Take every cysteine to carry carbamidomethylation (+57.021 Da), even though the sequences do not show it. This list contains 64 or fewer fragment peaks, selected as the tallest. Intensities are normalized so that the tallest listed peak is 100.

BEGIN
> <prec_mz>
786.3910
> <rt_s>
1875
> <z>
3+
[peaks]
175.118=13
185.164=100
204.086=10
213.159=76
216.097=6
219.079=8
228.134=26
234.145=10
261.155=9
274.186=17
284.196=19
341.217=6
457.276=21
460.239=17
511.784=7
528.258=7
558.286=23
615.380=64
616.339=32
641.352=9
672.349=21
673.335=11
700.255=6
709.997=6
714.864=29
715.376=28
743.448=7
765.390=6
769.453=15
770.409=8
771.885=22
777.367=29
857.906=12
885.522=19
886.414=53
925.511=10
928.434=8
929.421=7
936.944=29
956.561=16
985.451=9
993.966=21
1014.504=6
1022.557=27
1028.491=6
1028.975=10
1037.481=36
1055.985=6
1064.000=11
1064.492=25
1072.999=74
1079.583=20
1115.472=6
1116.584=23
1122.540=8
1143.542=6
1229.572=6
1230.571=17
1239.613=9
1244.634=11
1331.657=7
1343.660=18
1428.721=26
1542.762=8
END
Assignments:
  234.15 y2
  460.24 y4
  616.34 y5
  1116.58 y10
  1244.63 y11
  1331.66 y12
  1428.72 y13
  714.86 y13++
  1542.76 y14
  771.89 y14++
  857.91 y16++
  886.41 y17++
  936.94 y18++
  993.97 y19++
  1037.48 y20++
  1073.00 y21++
  1122.54 y22++
  213.16 b2
  284.20 b3
  929.42 b10
  928.43 y18-NH3++
  985.45 y19-NH3++
  1028.98 y20-NH3++
  1064.00 y21-H2O++
  1064.49 y21-NH3++
  185.16 a2
  216.10 int. NT
  341.22 int. AVAV
Plausible peptides:
- IVASNTGGDNPSQCAVAVRPESK [near certain, 99%]
Formula: C96H161N31O36S; Monoisotopic mass: 2356.1441 Da; Bond coverage: 15 of 22; Measured neutral mass: 2356.151 Da; Residues the ladder does not order: G8-D9, C14-V18, P20-E21, S22-K23

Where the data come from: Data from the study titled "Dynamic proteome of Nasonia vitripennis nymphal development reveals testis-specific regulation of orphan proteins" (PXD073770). The sample originates from Nasonia vitripennis. Proteomic profiling of heads, legs and testes of Nasonia vitripennis males across four successive pupal stages (white, red-eyed white, bicolor, black nymph), with a focus on testis differentiation. Each tissue and stage was sampled as three independent pools of 64 wasps. Protein cleavage by trypsin. Mass spectrometer: Q Exactive HF.